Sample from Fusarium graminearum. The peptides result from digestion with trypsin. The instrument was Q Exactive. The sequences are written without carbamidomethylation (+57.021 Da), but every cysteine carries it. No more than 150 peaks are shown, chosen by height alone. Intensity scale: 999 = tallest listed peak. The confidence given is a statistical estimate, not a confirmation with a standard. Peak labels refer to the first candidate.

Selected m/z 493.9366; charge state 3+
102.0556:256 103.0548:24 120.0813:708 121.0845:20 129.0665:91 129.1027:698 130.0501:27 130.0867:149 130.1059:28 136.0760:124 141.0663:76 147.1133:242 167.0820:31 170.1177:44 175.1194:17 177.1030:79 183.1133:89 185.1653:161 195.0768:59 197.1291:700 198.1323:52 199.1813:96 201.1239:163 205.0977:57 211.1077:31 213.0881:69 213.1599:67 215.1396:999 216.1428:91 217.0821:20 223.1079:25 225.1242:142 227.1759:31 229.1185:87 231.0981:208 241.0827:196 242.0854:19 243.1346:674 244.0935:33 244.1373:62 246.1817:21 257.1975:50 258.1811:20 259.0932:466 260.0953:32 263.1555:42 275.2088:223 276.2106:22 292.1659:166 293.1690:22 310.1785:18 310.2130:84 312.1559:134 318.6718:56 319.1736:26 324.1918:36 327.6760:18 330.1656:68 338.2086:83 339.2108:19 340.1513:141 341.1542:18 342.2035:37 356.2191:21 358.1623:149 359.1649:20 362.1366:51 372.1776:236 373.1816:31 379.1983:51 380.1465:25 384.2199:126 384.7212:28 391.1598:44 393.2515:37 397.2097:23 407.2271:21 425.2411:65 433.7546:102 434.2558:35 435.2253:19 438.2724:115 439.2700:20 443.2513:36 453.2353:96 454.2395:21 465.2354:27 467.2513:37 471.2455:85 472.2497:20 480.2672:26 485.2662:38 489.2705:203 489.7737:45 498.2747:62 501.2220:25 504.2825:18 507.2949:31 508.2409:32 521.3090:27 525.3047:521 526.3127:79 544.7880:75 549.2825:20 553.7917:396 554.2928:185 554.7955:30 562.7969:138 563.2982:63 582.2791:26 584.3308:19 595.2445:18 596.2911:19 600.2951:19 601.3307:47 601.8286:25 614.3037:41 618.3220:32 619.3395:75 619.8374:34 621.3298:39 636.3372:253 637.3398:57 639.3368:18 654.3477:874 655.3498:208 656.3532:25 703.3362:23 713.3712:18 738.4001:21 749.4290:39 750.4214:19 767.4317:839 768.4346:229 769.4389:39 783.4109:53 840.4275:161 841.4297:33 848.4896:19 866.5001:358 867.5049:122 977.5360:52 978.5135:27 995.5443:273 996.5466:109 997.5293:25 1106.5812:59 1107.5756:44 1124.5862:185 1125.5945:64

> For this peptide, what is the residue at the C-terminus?
K, that is, lysine.

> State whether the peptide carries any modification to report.
None to report.

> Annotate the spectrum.
y(1) +K (147.11), y(2) +K (275.21), y(3) +Y (438.27), y(4) +S (525.30), y(4)++ (263.16), y(5) +E (654.35), y(5)++ (327.68), y(6) +I (767.43), y(6)++ (384.22), y(7) +V (866.50), y(7)++ (433.75), y(8) +E (995.54), y(8)++ (498.27), y(9) +E (1124.59), y(9)++ (562.80), y(10)++ +I (619.34), b(2) +EL (243.13), b(3) +I (356.22), b(4) +E (485.27), b(5) +E (614.30), b(6) +V (713.37), y(1)-H2O (129.10), y(1)-NH3 (130.09), y(2)-H2O (257.20), y(2)-NH3 (258.18), y(4)-H2O (507.29), y(5)-H2O (636.34), y(5)-H2O++ (318.67), y(6)-H2O (749.43), y(7)-H2O (848.49), y(7)-NH3++ (425.24), y(8)-H2O (977.54), y(8)-NH3 (978.51), y(8)-H2O++ (489.27), y(9)-H2O (1106.58), y(9)-H2O++ (553.79), b(2)-H2O (225.12), b(3)-H2O (338.21), b(4)-H2O (467.25), b(5)-H2O (596.29), a(1) (102.06), a(2) (215.14), internal VI-CO (185.17), internal LI-CO (199.18), internal EV-CO (201.12), internal EV-H2O (211.11), internal VI (213.16), internal ES (217.08), internal LI (227.18), internal EV (229.12), internal EE-CO (231.10), internal EE-H2O (241.08), internal EE (259.09), internal YK (292.17), internal IES-H2O (312.16), internal EVI-H2O (324.19), internal IES (330.17), internal EEV-H2O (340.15), internal EVI (342.20), internal EEV (358.16), internal ESY-H2O (362.14), internal IEE (372.18), internal SYK (379.20), internal ESY (380.15), internal IEEV (471.25), internal ESYK (508.24), immonium Y (136.08), y(1)-H2O iso1 (130.11), a(2) iso1 (216.14), internal EE-H2O iso1 (242.09), b(2) iso1 (244.14), internal EE iso1 (260.10), y(2) iso1 (276.21), internal YK iso1 (293.17), y(5)-H2O++ iso1 (319.17), b(3)-H2O iso1 (339.21), internal EEV-H2O iso1 (341.15), internal EEV iso1 (359.16), internal IEE iso1 (373.18), y(6)++ iso1 (384.72), y(7)++ iso1 (434.26), internal IEEV iso1 (472.25), y(8)-H2O++ iso1 (489.77), y(4) iso1 (526.31), y(9)-H2O++ iso1 (554.29), y(9)-H2O++ iso2 (554.80), y(9)++ iso1 (563.30), y(10)++ iso1 (619.84), y(5)-H2O iso1 (637.34), y(5) iso1 (655.35), y(5) iso2 (656.35), y(6) iso1 (768.43), y(6) iso2 (769.44), y(7) iso1 (867.50), y(8) iso1 (996.55), y(9)-H2O iso1 (1107.58), y(9) iso1 (1125.59)

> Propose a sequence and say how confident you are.
ELIEEVIESYKK [0.99]